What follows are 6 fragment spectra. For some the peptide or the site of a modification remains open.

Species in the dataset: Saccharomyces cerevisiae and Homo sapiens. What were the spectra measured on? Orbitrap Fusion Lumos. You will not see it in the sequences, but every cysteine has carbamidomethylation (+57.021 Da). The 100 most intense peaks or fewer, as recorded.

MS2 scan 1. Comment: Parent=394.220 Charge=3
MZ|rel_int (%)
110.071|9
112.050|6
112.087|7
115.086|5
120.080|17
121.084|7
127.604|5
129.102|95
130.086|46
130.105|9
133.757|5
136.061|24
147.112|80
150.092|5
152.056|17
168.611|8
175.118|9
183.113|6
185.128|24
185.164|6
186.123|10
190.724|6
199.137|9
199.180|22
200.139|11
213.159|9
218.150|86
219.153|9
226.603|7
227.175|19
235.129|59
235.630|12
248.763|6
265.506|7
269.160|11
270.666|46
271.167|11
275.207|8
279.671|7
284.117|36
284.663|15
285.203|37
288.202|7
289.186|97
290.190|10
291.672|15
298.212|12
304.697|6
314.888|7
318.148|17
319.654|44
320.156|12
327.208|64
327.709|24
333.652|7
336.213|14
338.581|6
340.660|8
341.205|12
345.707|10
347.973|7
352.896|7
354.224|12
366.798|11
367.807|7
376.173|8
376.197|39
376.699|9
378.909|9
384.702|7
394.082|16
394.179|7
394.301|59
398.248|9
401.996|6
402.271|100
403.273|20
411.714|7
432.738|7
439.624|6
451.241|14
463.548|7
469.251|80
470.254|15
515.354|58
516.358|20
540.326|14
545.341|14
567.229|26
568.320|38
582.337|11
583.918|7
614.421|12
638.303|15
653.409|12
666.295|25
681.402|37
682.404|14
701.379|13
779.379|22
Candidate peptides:
1. RKS[+79.9663]DVLIAAK, very high, 99%
Assignments: imm. R-NH3 = 112.09; y1-H2O = 129.10; y1-NH3 = 130.09; y1-H2O M+1 = 130.11; y1 = 147.11; internal-IA = 185.13; internal-VL-CO = 185.16; internal-LI-CO = 199.18; y2-H2O = 200.14; internal-VL = 213.16; y2 = 218.15; y2 M+1 = 219.15; b3++ = 226.60; internal-LI = 227.18; b4-H3PO4++ = 235.13; b4-H3PO4++ M+1 = 235.63; b4++ = 284.12; b5-H3PO4++ = 284.66; b2 = 285.20; y3 = 289.19; y3 M+1 = 290.19; internal-LIA = 298.21; b5++ = 333.65; b6-H3PO4++ = 341.21; b3-H3PO4 = 354.22; y4 = 402.27; y4 M+1 = 403.27; b4-H3PO4 = 469.25; b4-H3PO4 M+1 = 470.25; y5 = 515.35; y5 M+1 = 516.36; b4 = 567.23; b5-H3PO4 = 568.32; y6 = 614.42; a5 = 638.30; b5 = 666.30; b6-H3PO4 = 681.40; b6-H3PO4 M+1 = 682.40; b6 = 779.38

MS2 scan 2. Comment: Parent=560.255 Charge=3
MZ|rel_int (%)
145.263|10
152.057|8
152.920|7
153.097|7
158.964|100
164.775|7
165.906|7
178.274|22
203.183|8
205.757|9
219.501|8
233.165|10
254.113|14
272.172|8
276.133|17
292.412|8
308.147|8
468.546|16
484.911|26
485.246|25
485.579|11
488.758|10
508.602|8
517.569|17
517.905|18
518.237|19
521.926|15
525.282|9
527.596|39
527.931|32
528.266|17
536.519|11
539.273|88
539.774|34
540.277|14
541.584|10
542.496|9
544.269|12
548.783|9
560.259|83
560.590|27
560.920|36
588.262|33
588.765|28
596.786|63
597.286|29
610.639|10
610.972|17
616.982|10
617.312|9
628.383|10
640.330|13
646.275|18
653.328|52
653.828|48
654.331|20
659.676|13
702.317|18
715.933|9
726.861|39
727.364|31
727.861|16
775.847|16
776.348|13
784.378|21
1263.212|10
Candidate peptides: none found

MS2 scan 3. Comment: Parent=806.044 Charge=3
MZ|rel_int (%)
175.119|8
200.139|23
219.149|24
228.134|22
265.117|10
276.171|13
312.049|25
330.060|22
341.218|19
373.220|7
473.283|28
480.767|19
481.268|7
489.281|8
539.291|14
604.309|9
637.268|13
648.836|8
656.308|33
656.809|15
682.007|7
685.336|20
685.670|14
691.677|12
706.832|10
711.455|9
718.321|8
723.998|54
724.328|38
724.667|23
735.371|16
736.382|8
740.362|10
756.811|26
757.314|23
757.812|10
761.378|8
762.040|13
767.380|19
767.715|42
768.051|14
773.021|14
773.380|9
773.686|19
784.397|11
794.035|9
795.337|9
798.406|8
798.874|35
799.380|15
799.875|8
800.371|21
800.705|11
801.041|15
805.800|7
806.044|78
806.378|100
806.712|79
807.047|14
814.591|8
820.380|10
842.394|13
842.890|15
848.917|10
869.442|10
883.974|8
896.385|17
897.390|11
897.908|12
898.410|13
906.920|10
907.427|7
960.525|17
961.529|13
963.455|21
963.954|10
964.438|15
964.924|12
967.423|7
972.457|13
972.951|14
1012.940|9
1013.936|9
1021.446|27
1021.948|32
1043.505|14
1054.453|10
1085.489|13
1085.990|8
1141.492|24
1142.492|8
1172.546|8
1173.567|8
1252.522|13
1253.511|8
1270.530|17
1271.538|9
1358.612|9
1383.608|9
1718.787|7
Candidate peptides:
1. VFKNDESPSTPSS[+79.9663]PKFDQGLR, high, 95%
2. VFKNDESPSTPS[+79.9663]SPKFDQGLR, very low, 5%
Assignments for the first candidate: y1 = 175.12; a2 = 219.15; internal-PKF = 373.22; y4 = 473.28; y8++ = 480.77; y8++ M+1 = 481.27; b4 = 489.28; b5 = 604.31; y11++ = 656.31; y11++ M+1 = 656.81; y12++ = 706.83; y19+++ = 724.00; y19+++ M+1 = 724.33; y19+++ M+2 = 724.67; y6 = 735.37; y6 M+1 = 736.38; y20+++ = 773.02; p-H3PO4+++ = 773.38; y14++ = 798.87; y14++ M+1 = 799.38; y14++ M+2 = 799.88; p-NH3+++ = 800.37; p-NH3+++ M+1 = 800.71; p-NH3+++ M+2 = 801.04; p+++ = 806.04; p+++ M+1 = 806.38; p+++ M+2 = 806.71; p+++ M+3 = 807.05; b7 = 820.38; y15++ = 842.39; y15++ M+1 = 842.89; y16-H2O++ = 897.91; y16-H2O++ M+1 = 898.41; y16++ = 906.92; y16++ M+1 = 907.43; y8 = 960.53; y8 M+1 = 961.53; y18-NH3++ = 1012.94; y18++ = 1021.45; y18++ M+1 = 1021.95; y19++ = 1085.49; y19++ M+1 = 1085.99; b13-H3PO4 = 1358.61

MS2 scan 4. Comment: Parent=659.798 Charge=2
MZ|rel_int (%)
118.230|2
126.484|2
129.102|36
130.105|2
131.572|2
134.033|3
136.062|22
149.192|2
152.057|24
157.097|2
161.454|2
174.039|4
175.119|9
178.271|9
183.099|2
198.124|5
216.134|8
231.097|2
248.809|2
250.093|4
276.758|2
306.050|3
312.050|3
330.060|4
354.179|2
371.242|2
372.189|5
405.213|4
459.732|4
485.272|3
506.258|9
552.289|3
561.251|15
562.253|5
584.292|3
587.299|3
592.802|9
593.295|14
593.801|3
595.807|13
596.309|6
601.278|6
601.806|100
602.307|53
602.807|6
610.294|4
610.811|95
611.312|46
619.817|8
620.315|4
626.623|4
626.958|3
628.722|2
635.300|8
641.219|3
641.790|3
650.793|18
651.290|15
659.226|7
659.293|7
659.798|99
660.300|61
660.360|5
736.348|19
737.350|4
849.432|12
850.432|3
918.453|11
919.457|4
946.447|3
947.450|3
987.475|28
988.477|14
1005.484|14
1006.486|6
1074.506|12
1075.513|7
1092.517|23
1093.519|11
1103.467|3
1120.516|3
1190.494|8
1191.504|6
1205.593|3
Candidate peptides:
1. KSSS[+79.9663]LTETTER, very high, 98%
Assignments: y1 = 175.12; b2-H2O = 198.12; b2 = 216.13; internal-TE = 231.10; b4-H3PO4 = 372.19; y3 = 405.21; y8-H3PO4++ = 459.73; b5-H3PO4 = 485.27; y4 = 506.26; p-H3PO4++ = 610.81; p-H3PO4++ M+1 = 611.31; y5 = 635.30; p-H2O++ = 650.79; p-H2O++ M+1 = 651.29; p++ = 659.80; p++ M+1 = 660.30; y6 = 736.35; y6 M+1 = 737.35; y7 = 849.43; y7 M+1 = 850.43; y8-H3PO4 = 918.45; y8-H3PO4 M+1 = 919.46; y9-H3PO4 = 1005.48; y9-H3PO4 M+1 = 1006.49; y10-H3PO4 = 1092.52; y10-H3PO4 M+1 = 1093.52; y9 = 1103.47; y10 = 1190.49; y10 M+1 = 1191.50

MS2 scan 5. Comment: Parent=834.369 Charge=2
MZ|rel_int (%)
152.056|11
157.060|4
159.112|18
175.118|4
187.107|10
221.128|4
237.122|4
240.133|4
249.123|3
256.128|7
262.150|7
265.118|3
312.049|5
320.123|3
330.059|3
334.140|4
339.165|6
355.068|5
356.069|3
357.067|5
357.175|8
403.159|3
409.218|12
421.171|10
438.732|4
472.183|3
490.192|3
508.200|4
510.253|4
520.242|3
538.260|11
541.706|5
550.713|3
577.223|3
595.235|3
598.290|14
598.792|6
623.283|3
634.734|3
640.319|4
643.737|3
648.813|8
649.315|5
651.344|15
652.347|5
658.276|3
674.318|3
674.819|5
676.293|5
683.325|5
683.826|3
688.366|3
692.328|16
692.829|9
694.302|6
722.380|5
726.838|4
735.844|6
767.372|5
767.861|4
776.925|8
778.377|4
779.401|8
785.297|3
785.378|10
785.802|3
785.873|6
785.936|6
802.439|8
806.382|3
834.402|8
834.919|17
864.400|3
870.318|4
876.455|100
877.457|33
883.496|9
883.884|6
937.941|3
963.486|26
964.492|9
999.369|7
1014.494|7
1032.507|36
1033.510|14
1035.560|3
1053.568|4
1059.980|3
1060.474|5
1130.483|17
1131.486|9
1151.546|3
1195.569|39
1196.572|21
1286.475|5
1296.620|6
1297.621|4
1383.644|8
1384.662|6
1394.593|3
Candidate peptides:
1. VSSTYS[+79.9663]SPGALEFSR, very high, 98%
Assignments: a2 = 159.11; y1 = 175.12; b2 = 187.11; internal-TY-CO = 237.12; b3-H2O = 256.13; y2 = 262.15; internal-TY = 265.12; b4-H2O = 357.18; y3 = 409.22; y8++ = 438.73; b5-H2O = 520.24; y11-H3PO4++ = 598.29; y11-H3PO4++ M+1 = 598.79; y12-H3PO4++ = 648.81; y12-H3PO4++ M+1 = 649.32; y5 = 651.34; y5 M+1 = 652.35; y13-H3PO4++ = 692.33; y13-H3PO4++ M+1 = 692.83; b7-H3PO4 = 694.30; y6 = 722.38; y14-H3PO4++ = 735.84; y7 = 779.40; p-H3PO4++ = 785.38; p-H3PO4++ M+1 = 785.87; y8 = 876.46; y8 M+1 = 877.46; y9 = 963.49; y9 M+1 = 964.49; b11 = 1130.48; b11 M+1 = 1131.49; y11-H3PO4 = 1195.57; y11-H3PO4 M+1 = 1196.57; y12-H3PO4 = 1296.62; y12-H3PO4 M+1 = 1297.62; y13-H3PO4 = 1383.64; y13-H3PO4 M+1 = 1384.66; y12 = 1394.59

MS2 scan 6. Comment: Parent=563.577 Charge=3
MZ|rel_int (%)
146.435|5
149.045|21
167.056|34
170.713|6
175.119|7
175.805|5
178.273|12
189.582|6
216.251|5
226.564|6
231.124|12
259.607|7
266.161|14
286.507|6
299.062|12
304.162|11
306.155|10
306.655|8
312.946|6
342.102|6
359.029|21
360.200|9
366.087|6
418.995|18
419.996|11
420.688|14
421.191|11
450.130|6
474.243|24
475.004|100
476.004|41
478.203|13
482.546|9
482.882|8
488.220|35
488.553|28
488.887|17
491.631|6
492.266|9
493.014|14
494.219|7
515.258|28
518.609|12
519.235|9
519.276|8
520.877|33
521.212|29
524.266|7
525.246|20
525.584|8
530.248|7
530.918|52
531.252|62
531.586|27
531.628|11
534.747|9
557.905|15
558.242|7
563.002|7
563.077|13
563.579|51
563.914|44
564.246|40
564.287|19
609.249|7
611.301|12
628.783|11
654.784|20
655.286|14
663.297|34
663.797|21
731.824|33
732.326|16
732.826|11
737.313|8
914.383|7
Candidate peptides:
1. KHS[+79.9663]TSLDNDHNNAR, moderate, 70%
2. KHSTS[+79.9663]LDNDHNNAR, very low, 20%
3. KHST[+79.9663]SLDNDHNNAR, very low, 10%
Assignments for the first candidate: y1 = 175.12; b2 = 266.16; y5++ = 306.16; y5++ M+1 = 306.66; y3 = 360.20; y7++ = 420.69; y7++ M+1 = 421.19; y4 = 474.24; y8++ = 478.20; y13+++ = 520.88; y13+++ M+1 = 521.21; p-H3PO4+++ = 530.92; p-H3PO4+++ M+1 = 531.25; p-H3PO4+++ M+2 = 531.59; y9++ = 534.75; p-NH3+++ = 557.91; p-NH3+++ M+1 = 558.24; p+++ = 563.58; p+++ M+1 = 563.91; p+++ M+2 = 564.25; y5 = 611.30; y11++ = 628.78; y12-H3PO4++ = 663.30; y12-H3PO4++ M+1 = 663.80; y13-H3PO4++ = 731.82; y13-H3PO4++ M+1 = 732.33; y13-H3PO4++ M+2 = 732.83